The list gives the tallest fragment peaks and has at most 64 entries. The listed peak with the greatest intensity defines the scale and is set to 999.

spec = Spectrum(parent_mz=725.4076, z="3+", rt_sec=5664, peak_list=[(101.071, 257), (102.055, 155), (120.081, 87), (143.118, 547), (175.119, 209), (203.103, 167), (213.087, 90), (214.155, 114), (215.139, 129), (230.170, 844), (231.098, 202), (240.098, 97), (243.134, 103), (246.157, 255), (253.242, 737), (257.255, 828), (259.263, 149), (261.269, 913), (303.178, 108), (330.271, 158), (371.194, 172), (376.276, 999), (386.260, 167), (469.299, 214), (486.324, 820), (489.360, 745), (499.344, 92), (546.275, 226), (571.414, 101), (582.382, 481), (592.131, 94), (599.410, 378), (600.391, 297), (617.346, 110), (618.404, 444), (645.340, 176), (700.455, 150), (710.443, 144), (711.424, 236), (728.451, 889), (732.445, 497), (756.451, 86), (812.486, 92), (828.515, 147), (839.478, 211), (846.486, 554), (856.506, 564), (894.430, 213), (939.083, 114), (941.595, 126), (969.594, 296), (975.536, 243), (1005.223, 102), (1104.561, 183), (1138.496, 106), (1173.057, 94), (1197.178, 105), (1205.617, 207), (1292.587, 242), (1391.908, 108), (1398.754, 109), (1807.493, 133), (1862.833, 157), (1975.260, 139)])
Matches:
1) QK[TMT6plex]IEQLTEENNELK[TMT6plex]	almost certain, 99%
Modifications: a TMT 6/10/11-plex tag on K2 and a TMT 6/10/11-plex tag on K14
Molecular formula: C88[13C]8H162N22[15N]2O32
Calculated monoisotopic mass: 2173.1996 Da
Share of listed intensity explained: 62%
Cleavages seen: 12 of 13
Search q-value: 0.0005
Organism: Mytilus galloprovincialis
Ions assigned: 101.071: a(1); 102.055: E immonium; 203.103: internal TE-CO; 213.087: internal TE-H2O; 215.139: internal LT; 230.170: intact tag; 231.098: internal TE; 243.134: internal IE; 371.194: internal IEQ; 376.276: y(1); 469.299: b(2)-NH3; 486.324: b(2); 489.360: y(2); 571.414: a(3); 582.382: b(3)-NH3; 599.410: b(3); 600.391: y(3)-H2O; 618.404: y(3); 700.455: a(4); 710.443: b(4)-H2O; 711.424: b(4)-NH3; 728.451: b(4); 732.445: y(4); 828.515: a(5); 839.478: b(5)-NH3; 846.486: y(5); 856.506: b(5); 941.595: a(6); 969.594: b(6); 975.536: y(6); 1104.561: y(7); 1205.617: y(8)

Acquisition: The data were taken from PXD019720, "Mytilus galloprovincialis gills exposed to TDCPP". The sample under study is from Mytilus galloprovincialis. Recorded for this sample: run type: fraction series; material: gills; mixed conditions: control, solvent control (acetone) and TDCPP 10 µg/L at 7 and 28 days; extract: high pH reversed-phase peptide fraction; fraction: fraction 1. The digest was prepared with trypsin. The instrument was LTQ Orbitrap Elite.